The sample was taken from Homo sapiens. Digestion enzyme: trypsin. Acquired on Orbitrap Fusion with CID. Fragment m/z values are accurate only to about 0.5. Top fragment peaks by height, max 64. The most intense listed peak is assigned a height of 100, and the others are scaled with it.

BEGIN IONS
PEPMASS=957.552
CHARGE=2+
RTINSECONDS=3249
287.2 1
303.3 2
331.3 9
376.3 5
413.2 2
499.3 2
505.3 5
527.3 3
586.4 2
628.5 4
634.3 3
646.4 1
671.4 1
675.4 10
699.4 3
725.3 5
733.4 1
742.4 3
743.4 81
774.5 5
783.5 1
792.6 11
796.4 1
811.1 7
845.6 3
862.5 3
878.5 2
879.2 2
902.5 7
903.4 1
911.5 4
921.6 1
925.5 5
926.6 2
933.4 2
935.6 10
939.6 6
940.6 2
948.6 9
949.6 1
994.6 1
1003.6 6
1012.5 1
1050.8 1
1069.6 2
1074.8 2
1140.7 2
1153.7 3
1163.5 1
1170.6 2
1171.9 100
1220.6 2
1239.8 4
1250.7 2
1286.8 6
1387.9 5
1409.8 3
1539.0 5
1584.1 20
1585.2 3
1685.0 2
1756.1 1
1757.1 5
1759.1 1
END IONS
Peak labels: y1+ 376.3, y2+ 505.3, y3+ 675.4, y4+ 774.5, y5+ 845.6, y6+ 902.5, y7+ 1003.6, y9+ 1171.9, y9++ 586.4, y10+ 1286.8, y11+ 1387.9, y13+ 1584.1, y13++ 792.6, b1+ 331.3, b3+ 527.3, b4+ 628.5, b5+ 743.4, b7+ 911.5, b8+ 1012.5, b9+ 1069.6, b10+ 1140.7, b11+ 1239.8, b12+ 1409.8, b13+ 1539.0, y9-H2O+ 1153.7, b5-H2O+ 725.3, a1+ 303.3, p-H2O++ 948.6, y6+ M+1 903.4, y13+ M+1 1585.2
Leading candidate: [TMT6plex]-TPVTDPATGAVK[Acetyl]EK[TMT6plex] (confidence 99%)
PTMs: a TMT 6/10/11-plex tag on the N-terminus, acetylation on K12 and a TMT 6/10/11-plex tag on K14; Calculated monoisotopic mass: 1913.0875 Da; Bond coverage: 11 of 13; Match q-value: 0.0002; Order not fixed by the main ion series: P2-V3, P6-A7